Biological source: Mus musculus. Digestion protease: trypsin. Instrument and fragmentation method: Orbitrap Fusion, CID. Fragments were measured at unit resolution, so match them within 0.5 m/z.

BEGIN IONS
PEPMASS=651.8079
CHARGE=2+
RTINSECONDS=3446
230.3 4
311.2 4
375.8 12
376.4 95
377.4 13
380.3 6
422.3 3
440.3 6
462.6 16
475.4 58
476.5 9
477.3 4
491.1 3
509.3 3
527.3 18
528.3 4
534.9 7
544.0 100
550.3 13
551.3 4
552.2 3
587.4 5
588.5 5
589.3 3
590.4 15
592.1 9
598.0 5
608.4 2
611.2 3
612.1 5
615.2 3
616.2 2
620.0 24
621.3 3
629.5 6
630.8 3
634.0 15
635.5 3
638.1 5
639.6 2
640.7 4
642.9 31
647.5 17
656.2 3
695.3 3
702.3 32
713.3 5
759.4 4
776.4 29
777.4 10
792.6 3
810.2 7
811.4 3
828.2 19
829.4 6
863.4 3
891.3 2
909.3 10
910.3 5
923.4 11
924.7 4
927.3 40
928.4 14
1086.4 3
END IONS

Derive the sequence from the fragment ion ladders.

The precursor sits at m/z 651.8079 with charge 2+, so the neutral mass is 1301.601 Da.

y series | from C-terminus | start H2O + H+ (19.018):
y1 376.4: +357.4 = K(+229.16)
y2 475.4: +99.0 = V
y3 590.4: +115.0 = D
y4 647.5: +57.1 = G
y5 776.4: +128.9 = E
y6 923.4: +147.0 = perhaps F, or M(+15.99)
Going from the last y ion to the whole peptide (MH+): 379.2 = a stretch of undetermined residues

From the N-terminus, the b series, with one proton (1.007) as its origin:
b 380.3: +379.3 = a stretch of undetermined residues
b 527.3: +147.0 = perhaps F, or M(+15.99)
b 656.2: +128.9 = E
b 713.3: +57.1 = G
b 828.2: +114.9 = D
b 927.3: +99.1 = V
Remaining mass between the last b ion and MH+ - H2O: 357.3 = K(+229.16)

These steps get as far as (379.3 Da)(147.0 Da)EGDVK[+229.1629], leaving the gaps open.

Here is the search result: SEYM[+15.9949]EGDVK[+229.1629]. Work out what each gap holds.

379.3: SEY, 379.138 by calculation
147.0: M[+15.9949], 147.035 by calculation
Whole peptide: calculated 1301.601 Da, measured 1301.601.

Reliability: 0.99
Identified fragments: y1 376.4 | y1 isotope 377.4 | b3 380.3 | y6^2 462.6 | y2 475.4 | y2 isotope 476.5 | b4-H2O 509.3 | b4 527.3 | b4 isotope 528.3 | y7^2 544.0 | y3 590.4 | y8^2 608.4 | y4-H2O 629.5 | precursor-H2O^2 642.9 | y4 647.5 | b5 656.2 | b6-H2O 695.3 | b6 713.3 | y5-NH3 759.4 | y5 776.4 | y5 isotope 777.4 | b7-H2O 810.2 | b7-H2O isotope 811.4 | b7 828.2 | b7 isotope 829.4 | b8-H2O 909.3 | b8-H2O isotope 910.3 | y6 923.4 | b8 927.3 | b8 isotope 928.4